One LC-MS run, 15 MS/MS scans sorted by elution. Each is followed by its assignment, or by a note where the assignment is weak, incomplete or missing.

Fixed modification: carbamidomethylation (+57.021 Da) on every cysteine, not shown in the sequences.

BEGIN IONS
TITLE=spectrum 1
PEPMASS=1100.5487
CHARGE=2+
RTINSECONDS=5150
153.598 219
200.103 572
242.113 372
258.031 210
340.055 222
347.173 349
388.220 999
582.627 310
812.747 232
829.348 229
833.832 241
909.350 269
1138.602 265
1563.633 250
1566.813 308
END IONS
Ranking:
  AQFVHSGGLAAVQQM(ox)AEAPGSK | 60%
Marked peaks: {"388.22": "y4", "200.10": "b2", "347.17": "b3", "1138.60": "b12", "242.11": "internal PGS"}

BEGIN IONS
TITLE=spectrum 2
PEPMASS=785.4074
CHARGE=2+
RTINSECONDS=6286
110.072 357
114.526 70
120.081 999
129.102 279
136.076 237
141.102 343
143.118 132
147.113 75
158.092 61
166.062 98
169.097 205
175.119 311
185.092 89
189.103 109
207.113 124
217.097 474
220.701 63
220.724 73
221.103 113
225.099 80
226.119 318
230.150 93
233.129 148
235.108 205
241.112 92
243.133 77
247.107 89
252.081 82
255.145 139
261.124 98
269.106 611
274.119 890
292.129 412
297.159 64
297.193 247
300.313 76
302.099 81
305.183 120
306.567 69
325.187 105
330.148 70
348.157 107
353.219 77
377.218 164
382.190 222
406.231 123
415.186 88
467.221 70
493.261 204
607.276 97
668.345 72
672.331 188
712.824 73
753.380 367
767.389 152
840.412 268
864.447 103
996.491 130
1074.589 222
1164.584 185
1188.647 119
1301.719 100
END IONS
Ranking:
  FSGLPAGVSPYSTGTK isolated at M+1 | 90%
Marked peaks: {"147.11": "y1", "305.18": "y3", "406.23": "y4", "493.26": "y5", "753.38": "y7", "840.41": "y8", "996.49": "y10", "1164.58": "y12", "235.11": "b2", "292.13": "b3", "129.10": "y1-H2O", "230.15": "y2-H2O", "217.10": "b2-H2O", "274.12": "b3-H2O", "207.11": "a2", "141.10": "internal PA-CO", "169.10": "internal PA", "185.09": "internal SP", "226.12": "internal PAG", "233.13": "internal PY-CO", "261.12": "internal PY", "325.19": "internal PAGV", "330.15": "internal SPY-H2O", "348.16": "internal SPY", "607.28": "internal PYSTGT", "120.08": "immonium F", "136.08": "immonium Y"}

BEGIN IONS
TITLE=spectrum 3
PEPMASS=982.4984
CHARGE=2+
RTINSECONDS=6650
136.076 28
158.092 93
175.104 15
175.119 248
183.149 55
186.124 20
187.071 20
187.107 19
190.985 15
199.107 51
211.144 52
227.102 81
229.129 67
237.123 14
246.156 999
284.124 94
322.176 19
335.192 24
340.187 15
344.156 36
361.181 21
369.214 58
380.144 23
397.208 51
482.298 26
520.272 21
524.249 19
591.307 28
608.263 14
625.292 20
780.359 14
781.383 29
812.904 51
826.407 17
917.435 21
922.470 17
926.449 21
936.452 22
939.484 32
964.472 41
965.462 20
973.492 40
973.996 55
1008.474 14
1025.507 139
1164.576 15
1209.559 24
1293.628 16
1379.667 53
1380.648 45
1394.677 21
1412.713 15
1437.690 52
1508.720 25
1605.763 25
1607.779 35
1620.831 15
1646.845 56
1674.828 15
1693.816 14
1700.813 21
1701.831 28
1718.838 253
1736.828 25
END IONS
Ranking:
  LPEGLGSERPFGVTYDAR | 99%
Marked peaks: {"175.12": "y1", "246.16": "y2", "361.18": "y3", "524.25": "y4", "625.29": "y5", "781.38": "y7", "1025.51": "y9", "591.31": "y10²⁺", "812.90": "y15²⁺", "211.14": "b2", "340.19": "b3", "397.21": "b4", "939.48": "b9", "1718.84": "b16", "158.09": "y1-NH3", "229.13": "y2-NH3", "344.16": "y3-NH3", "608.26": "y5-NH3", "1008.47": "y9-NH3", "1164.58": "y10-NH3", "1293.63": "y11-NH3", "1379.67": "y12-H2O", "1380.65": "y12-NH3", "1437.69": "y13-NH3", "1607.78": "y15-NH3", "1736.83": "y16-NH3", "917.44": "y17-NH3²⁺", "322.18": "b3-H2O", "922.47": "b9-NH3", "1700.81": "b16-H2O", "183.15": "a2", "369.21": "a4", "973.49": "precursor-H2O²⁺", "187.07": "internal EG", "199.11": "internal PE-CO", "227.10": "internal PE", "284.12": "internal PEG", "380.14": "internal TYD", "136.08": "immonium Y", "974.00": "precursor-H2O²⁺ isotope", "1701.83": "b16-H2O isotope"}

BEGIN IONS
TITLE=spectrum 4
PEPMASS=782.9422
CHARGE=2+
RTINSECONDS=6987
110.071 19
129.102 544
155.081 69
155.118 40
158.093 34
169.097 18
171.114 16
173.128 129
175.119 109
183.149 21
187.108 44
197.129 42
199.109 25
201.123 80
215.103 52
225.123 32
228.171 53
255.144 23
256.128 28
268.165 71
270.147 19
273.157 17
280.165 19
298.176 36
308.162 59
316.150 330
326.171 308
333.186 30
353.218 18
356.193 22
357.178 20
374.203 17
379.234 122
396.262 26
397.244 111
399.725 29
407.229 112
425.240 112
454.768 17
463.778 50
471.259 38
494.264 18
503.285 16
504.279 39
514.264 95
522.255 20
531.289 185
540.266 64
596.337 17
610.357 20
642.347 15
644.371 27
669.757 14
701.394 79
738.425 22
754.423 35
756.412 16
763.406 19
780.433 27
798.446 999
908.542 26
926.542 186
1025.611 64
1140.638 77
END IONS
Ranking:
  (pyro)-QLTVDVKPGLPTGTR | 99%
Marked peaks: {"175.12": "y1", "333.19": "y3", "531.29": "y5", "644.37": "y6", "701.39": "y7", "798.45": "y8", "399.73": "y8²⁺", "926.54": "y9", "463.78": "y9²⁺", "1025.61": "y10", "1140.64": "y11", "225.12": "b2", "326.17": "b3", "425.24": "b4", "540.27": "b5", "158.09": "y1-NH3", "514.26": "y5-NH3", "780.43": "y8-H2O", "454.77": "y9-H2O²⁺", "308.16": "b3-H2O", "407.23": "b4-H2O", "522.26": "b5-H2O", "197.13": "a2", "298.18": "a3", "397.24": "a4", "155.08": "internal PG", "171.11": "internal GL", "173.13": "internal TV-CO", "187.11": "internal VD-CO", "199.11": "internal PT", "201.12": "internal TV", "215.10": "internal VD", "228.17": "internal VK", "256.13": "internal PTG", "268.17": "internal PGL", "316.15": "internal TVD", "357.18": "internal PTGT", "396.26": "internal KPGL"}

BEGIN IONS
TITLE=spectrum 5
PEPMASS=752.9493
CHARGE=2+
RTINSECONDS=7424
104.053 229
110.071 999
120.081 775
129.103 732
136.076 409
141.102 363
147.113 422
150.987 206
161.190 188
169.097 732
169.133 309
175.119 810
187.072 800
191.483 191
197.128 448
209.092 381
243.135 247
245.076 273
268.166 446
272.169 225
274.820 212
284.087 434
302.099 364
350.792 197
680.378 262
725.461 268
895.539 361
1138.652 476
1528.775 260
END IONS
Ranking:
  VPAVTAAPALLTAPGR | 90%
Marked peaks: {"175.12": "y1", "895.54": "y9", "1138.65": "y12", "197.13": "b2", "268.17": "b3", "169.13": "a2"}

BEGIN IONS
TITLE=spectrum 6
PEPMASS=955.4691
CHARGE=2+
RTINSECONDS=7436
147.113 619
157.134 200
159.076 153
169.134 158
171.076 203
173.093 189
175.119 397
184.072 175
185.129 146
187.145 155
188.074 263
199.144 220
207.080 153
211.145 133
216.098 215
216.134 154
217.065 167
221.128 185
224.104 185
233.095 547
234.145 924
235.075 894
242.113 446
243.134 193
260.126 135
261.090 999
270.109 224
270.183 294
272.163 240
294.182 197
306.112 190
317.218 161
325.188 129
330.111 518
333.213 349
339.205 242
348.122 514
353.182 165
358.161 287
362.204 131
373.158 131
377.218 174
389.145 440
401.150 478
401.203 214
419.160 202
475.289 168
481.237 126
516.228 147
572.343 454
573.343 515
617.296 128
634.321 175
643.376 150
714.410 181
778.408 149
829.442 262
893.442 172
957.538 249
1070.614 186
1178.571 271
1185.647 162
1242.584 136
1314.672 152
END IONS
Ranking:
  MESALEDLKDAGM(ox)GLVSK | 90%
Marked peaks: {"147.11": "y1", "234.15": "y2", "333.21": "y3", "778.41": "y8", "893.44": "y9", "261.09": "b2", "348.12": "b3", "419.16": "b4", "216.13": "y2-H2O", "643.38": "y7-CH4SO", "714.41": "y8-CH4SO", "829.44": "y9-CH4SO", "957.54": "y10-CH4SO", "1070.61": "y11-CH4SO", "1185.65": "y12-CH4SO", "330.11": "b3-H2O", "401.15": "b4-H2O", "233.10": "a2", "270.18": "internal GLV", "272.16": "internal SAL", "358.16": "internal LED", "401.20": "internal ESAL"}

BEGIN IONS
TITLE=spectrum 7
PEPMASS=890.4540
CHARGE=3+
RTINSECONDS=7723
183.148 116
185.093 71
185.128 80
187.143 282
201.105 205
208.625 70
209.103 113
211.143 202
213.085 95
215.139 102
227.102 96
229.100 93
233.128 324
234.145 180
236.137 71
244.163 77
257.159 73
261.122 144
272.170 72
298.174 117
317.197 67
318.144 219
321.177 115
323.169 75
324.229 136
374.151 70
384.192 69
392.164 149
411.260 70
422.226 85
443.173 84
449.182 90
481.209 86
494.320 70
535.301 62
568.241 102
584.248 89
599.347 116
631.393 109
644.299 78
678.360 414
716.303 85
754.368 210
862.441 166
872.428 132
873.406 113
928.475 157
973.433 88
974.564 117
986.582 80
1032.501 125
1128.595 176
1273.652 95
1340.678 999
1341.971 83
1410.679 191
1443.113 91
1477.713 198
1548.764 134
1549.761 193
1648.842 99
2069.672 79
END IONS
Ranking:
  MPYGYSPLLVAHPDTVSNQPEVVR | 90%
Marked peaks: {"599.35": "y5", "928.48": "y8", "1128.60": "y10", "1340.68": "y12", "1477.71": "y13", "1548.76": "y14", "229.10": "b2", "392.16": "b3", "449.18": "b4", "257.16": "y2-NH3", "374.15": "b3-H2O", "862.44": "b16-H2O²⁺", "201.11": "a2", "298.17": "internal SPL", "318.14": "internal PYG", "324.23": "internal PLL", "411.26": "internal SPLL", "481.21": "internal PYGY", "568.24": "internal PYGYS", "631.39": "internal PLLVAH", "1549.76": "y14 isotope"}

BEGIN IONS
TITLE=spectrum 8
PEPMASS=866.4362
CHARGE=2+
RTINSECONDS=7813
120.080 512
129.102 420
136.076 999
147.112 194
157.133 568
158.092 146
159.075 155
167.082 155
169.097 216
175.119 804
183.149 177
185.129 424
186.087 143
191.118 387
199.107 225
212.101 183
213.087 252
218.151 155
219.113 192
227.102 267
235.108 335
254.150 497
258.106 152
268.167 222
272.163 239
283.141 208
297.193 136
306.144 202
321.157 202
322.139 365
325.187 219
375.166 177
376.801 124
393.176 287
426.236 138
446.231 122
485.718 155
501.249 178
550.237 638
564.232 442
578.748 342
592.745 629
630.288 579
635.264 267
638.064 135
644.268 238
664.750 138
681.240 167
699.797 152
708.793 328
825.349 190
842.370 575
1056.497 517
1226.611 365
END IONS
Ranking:
  AISAYAVLTPDEYYR | 99%
Marked peaks: {"175.12": "y1", "501.25": "y3", "630.29": "y4", "842.37": "y6", "1056.50": "y8", "1226.61": "y10", "185.13": "b2", "272.16": "b3", "158.09": "y1-NH3", "321.16": "y2-NH3", "825.35": "y6-NH3", "254.15": "b3-H2O", "325.19": "b4-H2O", "157.13": "a2", "159.08": "internal SA", "199.11": "internal TP", "213.09": "internal PD", "235.11": "internal AY", "306.14": "internal AYA", "322.14": "internal SAY", "393.18": "internal SAYA", "136.08": "immonium Y"}

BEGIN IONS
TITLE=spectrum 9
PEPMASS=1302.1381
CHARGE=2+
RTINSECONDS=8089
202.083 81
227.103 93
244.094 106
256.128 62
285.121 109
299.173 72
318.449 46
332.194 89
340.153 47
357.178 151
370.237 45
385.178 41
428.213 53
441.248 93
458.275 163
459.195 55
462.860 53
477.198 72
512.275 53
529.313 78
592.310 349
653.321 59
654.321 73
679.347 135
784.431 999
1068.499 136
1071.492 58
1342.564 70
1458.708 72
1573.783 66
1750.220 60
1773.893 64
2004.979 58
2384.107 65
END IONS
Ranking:
  ALNELSMASLDAASTAASDPSAAPSVR | 90%
Marked peaks: {"458.28": "y4", "529.31": "y5", "784.43": "y8", "1458.71": "y16", "1573.78": "y17", "1773.89": "y19", "299.17": "b3", "428.21": "b4", "441.25": "y4-NH3", "512.28": "y5-NH3", "244.09": "internal NE", "256.13": "internal PSA", "357.18": "internal LNE"}

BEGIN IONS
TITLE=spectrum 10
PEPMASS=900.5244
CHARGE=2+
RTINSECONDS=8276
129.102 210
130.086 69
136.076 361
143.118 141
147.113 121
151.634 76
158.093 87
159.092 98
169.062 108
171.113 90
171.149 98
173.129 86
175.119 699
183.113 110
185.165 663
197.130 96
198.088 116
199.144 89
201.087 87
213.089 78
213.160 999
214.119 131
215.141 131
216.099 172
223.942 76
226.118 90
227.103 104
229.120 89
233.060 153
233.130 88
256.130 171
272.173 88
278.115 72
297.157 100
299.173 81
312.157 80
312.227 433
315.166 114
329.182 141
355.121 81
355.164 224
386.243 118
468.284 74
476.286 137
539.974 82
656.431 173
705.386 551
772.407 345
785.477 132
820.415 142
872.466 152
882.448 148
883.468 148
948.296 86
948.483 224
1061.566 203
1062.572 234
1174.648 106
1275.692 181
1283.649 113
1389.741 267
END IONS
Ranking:
  VLVVNTLLQDGATTTVR | 99%
Marked peaks: {"175.12": "y1", "476.29": "y4", "705.39": "y7", "820.42": "y8", "948.48": "y9", "1061.57": "y10", "1174.65": "y11", "1275.69": "y12", "1389.74": "y13", "213.16": "b2", "312.23": "b3", "158.09": "y1-NH3", "185.17": "a2", "171.15": "internal VV-CO", "197.13": "internal TL-H2O", "198.09": "internal NT-H2O", "199.14": "internal VV", "214.12": "internal VN", "215.14": "internal TL", "216.10": "internal NT", "297.16": "internal VNT-H2O", "315.17": "internal VNT", "329.18": "internal NTL", "1062.57": "y10 isotope"}

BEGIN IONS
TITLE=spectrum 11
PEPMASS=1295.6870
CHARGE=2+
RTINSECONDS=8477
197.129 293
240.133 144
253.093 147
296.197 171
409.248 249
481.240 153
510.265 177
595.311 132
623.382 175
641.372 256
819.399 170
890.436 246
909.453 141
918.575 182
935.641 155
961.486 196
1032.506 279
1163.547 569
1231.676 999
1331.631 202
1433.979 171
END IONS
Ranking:
  LVDHGPEAAAAMPAVQNPVVTLYVK | 90%
Marked peaks: {"409.25": "y3", "623.38": "y5", "918.58": "y8", "819.40": "b8", "890.44": "b9", "961.49": "b10", "1032.51": "b11", "1163.55": "b12", "1331.63": "b14", "197.13": "internal PV", "253.09": "internal DH", "296.20": "internal PVV", "510.27": "internal PAVQN"}

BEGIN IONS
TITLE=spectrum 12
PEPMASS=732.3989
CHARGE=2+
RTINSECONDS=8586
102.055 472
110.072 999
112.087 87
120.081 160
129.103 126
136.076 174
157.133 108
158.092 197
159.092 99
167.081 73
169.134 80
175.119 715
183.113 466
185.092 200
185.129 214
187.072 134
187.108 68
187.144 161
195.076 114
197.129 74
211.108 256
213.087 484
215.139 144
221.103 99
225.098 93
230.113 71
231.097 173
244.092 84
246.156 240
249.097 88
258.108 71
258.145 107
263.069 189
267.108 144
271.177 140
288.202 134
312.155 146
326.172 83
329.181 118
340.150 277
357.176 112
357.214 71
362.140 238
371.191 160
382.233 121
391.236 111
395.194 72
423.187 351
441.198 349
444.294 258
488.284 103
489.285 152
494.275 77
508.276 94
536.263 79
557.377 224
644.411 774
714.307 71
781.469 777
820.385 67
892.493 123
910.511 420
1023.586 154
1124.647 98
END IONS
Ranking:
  (pyro)-QVETLEHSLGVLR | 99%
Marked peaks: {"175.12": "y1", "288.20": "y2", "444.29": "y4", "557.38": "y5", "644.41": "y6", "781.47": "y7", "391.24": "y7²⁺", "910.51": "y8", "1023.59": "y9", "1124.65": "y10", "211.11": "b2", "340.15": "b3", "441.20": "b4", "820.39": "b7", "158.09": "y1-NH3", "271.18": "y2-NH3", "382.23": "y7-H2O²⁺", "892.49": "y8-H2O", "423.19": "b4-H2O", "183.11": "a2", "312.16": "a3", "187.14": "internal TL-CO", "197.13": "internal TL-H2O", "213.09": "internal ET-H2O", "215.14": "internal TL", "225.10": "internal HS", "231.10": "internal ET", "249.10": "internal EH-H2O", "258.15": "internal SLG", "267.11": "internal EH", "357.21": "internal SLGV", "102.06": "immonium E", "110.07": "immonium H", "112.09": "immonium R-NH3"}

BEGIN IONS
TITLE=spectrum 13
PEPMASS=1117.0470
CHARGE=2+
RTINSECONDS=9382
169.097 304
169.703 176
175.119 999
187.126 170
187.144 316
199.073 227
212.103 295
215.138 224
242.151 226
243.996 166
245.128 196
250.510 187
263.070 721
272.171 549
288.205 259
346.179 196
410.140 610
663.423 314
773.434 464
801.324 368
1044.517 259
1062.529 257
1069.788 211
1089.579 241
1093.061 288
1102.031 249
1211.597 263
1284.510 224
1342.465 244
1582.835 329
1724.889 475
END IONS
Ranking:
  M(ox)DFVAASFVQSQQDVLYIR | 90%
Marked peaks: {"175.12": "y1", "288.21": "y2", "663.42": "y5", "1582.84": "y13", "1724.89": "y15", "263.07": "b2", "410.14": "b3", "199.07": "b2-CH4SO", "242.15": "internal VAA"}

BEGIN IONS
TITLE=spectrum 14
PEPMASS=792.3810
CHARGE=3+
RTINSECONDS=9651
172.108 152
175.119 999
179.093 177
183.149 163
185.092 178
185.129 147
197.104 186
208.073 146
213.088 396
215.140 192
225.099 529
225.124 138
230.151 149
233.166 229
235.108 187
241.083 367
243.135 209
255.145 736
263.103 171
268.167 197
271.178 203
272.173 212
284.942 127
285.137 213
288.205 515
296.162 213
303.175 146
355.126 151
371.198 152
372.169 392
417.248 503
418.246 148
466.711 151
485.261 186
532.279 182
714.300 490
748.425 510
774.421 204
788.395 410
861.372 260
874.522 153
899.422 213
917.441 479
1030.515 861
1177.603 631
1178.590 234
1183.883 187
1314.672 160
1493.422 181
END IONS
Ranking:
  (pyro)-QEETKDFISHFLEQQDELR | 99%
Marked peaks: {"175.12": "y1", "288.21": "y2", "417.25": "y3", "532.28": "y4", "788.40": "y6", "917.44": "y7", "1030.52": "y8", "1177.60": "y9", "1314.67": "y10", "241.08": "b2", "714.30": "b6", "861.37": "b7", "271.18": "y2-NH3", "899.42": "y7-H2O", "213.09": "a2", "197.10": "internal SH-CO", "215.14": "internal LE-CO", "225.10": "internal SH", "225.12": "internal LE-H2O", "230.15": "internal TK", "235.11": "internal DF-CO", "243.14": "internal LE", "263.10": "internal DF", "285.14": "internal HF", "371.20": "internal LEQ", "372.17": "internal SHF"}

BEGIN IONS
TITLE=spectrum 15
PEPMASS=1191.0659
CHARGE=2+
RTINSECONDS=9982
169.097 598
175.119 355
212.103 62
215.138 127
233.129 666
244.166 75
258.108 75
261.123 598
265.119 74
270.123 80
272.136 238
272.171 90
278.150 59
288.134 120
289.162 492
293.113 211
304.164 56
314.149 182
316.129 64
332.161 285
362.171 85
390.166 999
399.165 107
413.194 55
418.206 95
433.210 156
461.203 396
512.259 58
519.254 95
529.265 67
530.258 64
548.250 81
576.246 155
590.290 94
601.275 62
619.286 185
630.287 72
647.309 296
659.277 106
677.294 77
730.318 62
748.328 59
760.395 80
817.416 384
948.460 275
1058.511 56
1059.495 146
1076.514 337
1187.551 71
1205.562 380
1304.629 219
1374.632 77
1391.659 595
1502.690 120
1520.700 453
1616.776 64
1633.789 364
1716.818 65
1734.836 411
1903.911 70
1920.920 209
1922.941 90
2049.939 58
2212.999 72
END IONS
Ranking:
  APYEWTLESVEQMGLGATENR | 99%
Marked peaks: {"175.12": "y1", "289.16": "y2", "418.21": "y3", "519.25": "y4", "590.29": "y5", "647.31": "y6", "760.40": "y7", "817.42": "y8", "948.46": "y9", "1076.51": "y10", "1205.56": "y11", "1304.63": "y12", "1391.66": "y13", "1520.70": "y14", "1633.79": "y15", "1920.92": "y17", "2049.94": "y18", "2213.00": "y19", "169.10": "b2", "332.16": "b3", "461.20": "b4", "748.33": "b6", "272.14": "y2-NH3", "630.29": "y6-NH3", "1058.51": "y10-H2O", "1187.55": "y11-H2O", "1374.63": "y13-NH3", "1502.69": "y14-H2O", "1616.78": "y15-NH3", "314.15": "b3-H2O", "730.32": "b6-H2O", "304.16": "a3", "433.21": "a4", "215.14": "internal TL", "233.13": "internal PY-CO", "258.11": "internal EQ", "261.12": "internal PY", "265.12": "internal YE-CO", "270.12": "internal WT-H2O", "288.13": "internal WT", "293.11": "internal YE", "316.13": "internal EW", "390.17": "internal PYE", "530.26": "internal EWTL", "576.25": "internal PYEW", "677.29": "internal PYEWT"}

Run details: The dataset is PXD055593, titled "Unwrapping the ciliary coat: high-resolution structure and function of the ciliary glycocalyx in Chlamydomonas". The sample material stems from Chlamydomonas reinhardtii. The sample: strain: M32; genotype: wild type; material: isolated cilia. Digestion protease: trypsin. Which instrument and fragmentation? Q Exactive HF and HCD.